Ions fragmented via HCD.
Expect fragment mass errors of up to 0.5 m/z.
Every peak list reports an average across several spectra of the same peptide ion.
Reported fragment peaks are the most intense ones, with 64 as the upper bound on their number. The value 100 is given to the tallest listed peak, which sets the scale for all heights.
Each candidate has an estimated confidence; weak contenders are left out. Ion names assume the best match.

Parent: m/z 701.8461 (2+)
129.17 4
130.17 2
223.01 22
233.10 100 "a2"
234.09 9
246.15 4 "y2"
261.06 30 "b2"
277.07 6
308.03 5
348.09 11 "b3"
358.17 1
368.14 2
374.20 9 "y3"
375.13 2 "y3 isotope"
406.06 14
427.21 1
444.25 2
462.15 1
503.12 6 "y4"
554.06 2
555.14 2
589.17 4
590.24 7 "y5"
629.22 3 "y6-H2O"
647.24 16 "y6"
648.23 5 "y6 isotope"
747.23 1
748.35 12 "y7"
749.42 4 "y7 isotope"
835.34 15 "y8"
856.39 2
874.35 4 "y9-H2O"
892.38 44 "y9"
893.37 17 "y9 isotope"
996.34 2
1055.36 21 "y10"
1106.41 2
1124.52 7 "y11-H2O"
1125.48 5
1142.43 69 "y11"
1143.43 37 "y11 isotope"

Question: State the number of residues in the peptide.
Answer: 13 residues.

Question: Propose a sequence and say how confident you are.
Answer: FISYGSTGSEQVK
Assignment confidence: 99%

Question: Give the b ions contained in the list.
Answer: b2 and b3.

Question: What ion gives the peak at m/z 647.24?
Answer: Peak m/z 647.24 -> y6: the last 6 residues (GSEQVK), charge 1+.

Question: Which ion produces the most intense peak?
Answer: m/z 233.10 = a2; the first 2 residues (FI), charge 1+, minus CO.